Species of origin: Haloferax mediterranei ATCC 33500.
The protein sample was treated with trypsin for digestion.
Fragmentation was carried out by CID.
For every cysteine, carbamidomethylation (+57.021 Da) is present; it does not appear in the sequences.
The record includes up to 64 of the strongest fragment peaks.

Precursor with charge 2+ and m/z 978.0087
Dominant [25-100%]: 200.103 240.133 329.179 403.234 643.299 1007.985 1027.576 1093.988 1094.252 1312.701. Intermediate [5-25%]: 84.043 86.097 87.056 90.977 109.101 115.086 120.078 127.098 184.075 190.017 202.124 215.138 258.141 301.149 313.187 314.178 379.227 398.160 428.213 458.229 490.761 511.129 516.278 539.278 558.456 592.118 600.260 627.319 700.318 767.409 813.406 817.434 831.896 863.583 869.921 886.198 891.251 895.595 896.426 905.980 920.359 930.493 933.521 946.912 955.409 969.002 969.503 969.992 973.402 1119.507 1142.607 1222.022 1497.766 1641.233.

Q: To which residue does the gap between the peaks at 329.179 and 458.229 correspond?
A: The gap equals 129.050 and corresponds to glutamate (E), which has a residue mass of 129.043.

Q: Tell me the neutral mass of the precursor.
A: By the relation M = (m/z − 1.00728) × 2, M is 1954.003 Da.

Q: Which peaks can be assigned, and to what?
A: 403.234 (y3), 817.434 (y7), 1027.576 (y9), 1142.607 (y10), 1312.701 (y12), 1497.766 (y14), 905.980 (y17++), 258.141 (b2), 329.179 (b3), 458.229 (b4), 643.299 (b6), 700.318 (b7), 813.406 (b8), 240.133 (b2-H2O), 969.002 (parent-H2O++), 969.503 (parent-NH3++), 428.213 (LAEN internal), 84.043 (immonium E-H2O), 86.097 (immonium L/I), 87.056 (immonium N)

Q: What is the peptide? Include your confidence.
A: [Carbamyl]-TLAENAGLDPIDSLVDLR
Probability: 0.90

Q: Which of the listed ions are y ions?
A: y3, y7, y9, y10, y12, y14 and y17.